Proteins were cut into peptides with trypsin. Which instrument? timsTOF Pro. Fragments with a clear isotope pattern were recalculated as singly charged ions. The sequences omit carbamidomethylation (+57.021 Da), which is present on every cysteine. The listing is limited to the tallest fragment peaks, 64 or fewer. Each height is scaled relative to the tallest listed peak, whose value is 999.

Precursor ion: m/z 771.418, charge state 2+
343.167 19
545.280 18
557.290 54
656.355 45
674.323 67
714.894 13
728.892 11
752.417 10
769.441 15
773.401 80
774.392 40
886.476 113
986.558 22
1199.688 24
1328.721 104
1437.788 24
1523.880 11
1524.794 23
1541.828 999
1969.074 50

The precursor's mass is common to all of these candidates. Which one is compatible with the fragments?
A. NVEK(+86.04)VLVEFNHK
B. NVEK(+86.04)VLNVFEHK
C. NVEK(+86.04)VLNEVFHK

NVEK(+86.04)VLVEFNHK, candidate A. In terms of matched b and y ions, the counts are 10 for A, 8 for B and 8 for C.

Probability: 0.90
Identified fragments: 343.17 b3; 545.28 y4; 557.29 b4; 656.36 b5; 674.32 y5; 752.42 b6-NH3; 769.44 b6; 773.40 y6; 886.48 y7; 1199.69 y9; 1328.72 y10; 1541.83 prec